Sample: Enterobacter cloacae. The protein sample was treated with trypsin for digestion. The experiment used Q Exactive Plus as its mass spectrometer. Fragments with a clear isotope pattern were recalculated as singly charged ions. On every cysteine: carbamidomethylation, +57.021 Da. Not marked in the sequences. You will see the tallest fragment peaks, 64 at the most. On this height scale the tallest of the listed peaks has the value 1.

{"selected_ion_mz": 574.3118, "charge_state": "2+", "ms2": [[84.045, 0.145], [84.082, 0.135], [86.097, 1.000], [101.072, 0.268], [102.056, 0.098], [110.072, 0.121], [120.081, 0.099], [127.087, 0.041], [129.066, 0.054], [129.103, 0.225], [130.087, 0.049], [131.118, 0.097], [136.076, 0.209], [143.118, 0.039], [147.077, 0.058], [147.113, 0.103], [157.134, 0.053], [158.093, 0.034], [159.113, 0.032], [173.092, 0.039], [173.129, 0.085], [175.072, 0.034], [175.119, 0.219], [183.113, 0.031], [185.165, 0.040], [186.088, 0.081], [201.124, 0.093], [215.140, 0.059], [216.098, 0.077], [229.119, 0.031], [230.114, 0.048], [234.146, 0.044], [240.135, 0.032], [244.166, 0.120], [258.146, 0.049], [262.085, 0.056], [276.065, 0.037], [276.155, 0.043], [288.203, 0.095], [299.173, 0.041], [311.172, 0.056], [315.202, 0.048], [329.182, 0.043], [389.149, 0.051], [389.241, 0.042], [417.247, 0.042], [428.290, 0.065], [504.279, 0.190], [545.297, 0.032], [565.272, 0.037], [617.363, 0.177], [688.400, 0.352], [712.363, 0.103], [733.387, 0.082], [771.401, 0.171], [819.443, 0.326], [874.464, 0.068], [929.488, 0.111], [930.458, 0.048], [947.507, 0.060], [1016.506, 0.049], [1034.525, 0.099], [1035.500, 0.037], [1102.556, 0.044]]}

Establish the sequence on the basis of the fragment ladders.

The 2+ precursor ion, m/z 574.3118, has neutral mass 1146.609 Da.

The y-ion series, read from the C-terminus, with a start of 19.018 (water plus a proton):
y1 175.119: +156.101 = R
y2 288.203: +113.084 = L/I
y3 417.247: +129.044 = E
y4 504.279: +87.032 = S
y5 617.363: +113.084 = L/I
y6 688.400: +71.037 = A
y7 819.443: +131.043 = M
y8 947.507: +128.064 = Q
y9 1034.525: +87.018 = S
Interval from the last y ion to the full peptide (MH+): 113.09 = L/I

b ladder, starting at 1.007 for a proton, read from the N-terminus:
b2 201.124: +200.117 = a gap consistent with L/I + S, or T + V
b3 329.182: +128.058 = Q

LSQMAISELR, calculated mass 1146.607 Da, is the peptide that was matched. Caveat: nothing in these steps tells L from I.

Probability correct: 0.99
Annotation:
ion	m/z
immonium L/I	86.097
y6	688.400
y7	819.443
immonium Q	101.072
y1	175.119
y4	504.279
y5	617.363
immonium E-H2O	84.045
y8-H2O	929.488
y9	1034.525
immonium E	102.056
y2	288.203
b2	201.124
a2	173.129
int. SQ	216.098
y8	947.507
b3-H2O	311.172
b3	329.182
y3	417.247
y1-NH3	158.093
b2-H2O	183.113